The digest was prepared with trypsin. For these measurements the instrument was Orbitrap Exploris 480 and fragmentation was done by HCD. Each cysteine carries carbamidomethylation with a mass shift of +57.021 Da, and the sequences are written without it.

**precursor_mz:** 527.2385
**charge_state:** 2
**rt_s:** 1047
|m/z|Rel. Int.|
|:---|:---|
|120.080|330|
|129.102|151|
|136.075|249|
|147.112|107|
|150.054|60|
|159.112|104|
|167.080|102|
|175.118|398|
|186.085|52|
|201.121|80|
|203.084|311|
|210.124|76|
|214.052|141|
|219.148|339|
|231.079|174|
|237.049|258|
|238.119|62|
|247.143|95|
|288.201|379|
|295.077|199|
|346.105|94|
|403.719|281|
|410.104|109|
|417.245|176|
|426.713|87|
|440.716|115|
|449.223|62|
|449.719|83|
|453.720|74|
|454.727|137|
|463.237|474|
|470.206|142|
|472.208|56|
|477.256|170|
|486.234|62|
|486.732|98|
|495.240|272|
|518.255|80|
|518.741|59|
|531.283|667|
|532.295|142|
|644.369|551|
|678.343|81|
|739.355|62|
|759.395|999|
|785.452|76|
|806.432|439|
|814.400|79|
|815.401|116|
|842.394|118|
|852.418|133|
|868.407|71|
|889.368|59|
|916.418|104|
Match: M[Oxidation]M[Oxidation]DINEIR
How sure: near certain, 99%
Modifications: oxidation on M1 and oxidation on M2; Molecular formula: C41H72N12O16S2; Calculated mass: 1052.4631 Da; Cleavages seen: 7 of 7; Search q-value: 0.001; Precursor neutral mass: 1052.462 Da; Order not shown by the fragments: none
Explained peaks:
y(1) 175.118
b(2)-CH4SO 231.079
y(2) 288.201
b(2) 295.077
b(3)-CH4SO 346.105
b(3) 410.104
y(3) 417.245
y(7)++ 453.720
p-CH4SO++ 495.240
y(4) 531.283
y(5) 644.369
y(6) 759.395